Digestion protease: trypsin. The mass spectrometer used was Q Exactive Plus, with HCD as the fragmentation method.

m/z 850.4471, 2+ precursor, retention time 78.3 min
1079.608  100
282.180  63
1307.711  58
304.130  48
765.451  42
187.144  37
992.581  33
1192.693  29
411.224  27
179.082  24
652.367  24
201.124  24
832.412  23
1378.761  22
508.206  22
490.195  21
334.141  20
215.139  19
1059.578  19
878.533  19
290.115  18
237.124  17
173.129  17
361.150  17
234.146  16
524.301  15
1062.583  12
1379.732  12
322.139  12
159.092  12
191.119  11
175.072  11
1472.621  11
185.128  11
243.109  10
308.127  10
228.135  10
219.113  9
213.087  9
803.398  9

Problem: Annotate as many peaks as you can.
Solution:
185.128 → y1 +R[Label:13C(6)15N(4)]
282.180 → y2 +P
411.224 → y3 +E
524.301 → y4 +I
652.367 → y5 +Q
765.451 → y6 +L
878.533 → y7 +L
992.581 → y8 +N
1079.608 → y9 +S
1192.693 → y10 +I
1307.711 → y11 +D
1378.761 → y12 +A
175.072 → b2 +SS
322.139 → b3 +F
508.206 → b5 +AD
1062.583 → y9-NH3
304.130 → b3-H2O
490.195 → b5-H2O
173.129 → int. IS-CO
191.119 → int. FA-CO
201.124 → int. IS
219.113 → int. FA
228.135 → int. NL
334.141 → int. FAD

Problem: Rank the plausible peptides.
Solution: SSFADISNLLQIEPR[Label:13C(6)15N(4)] (confidence 0.99)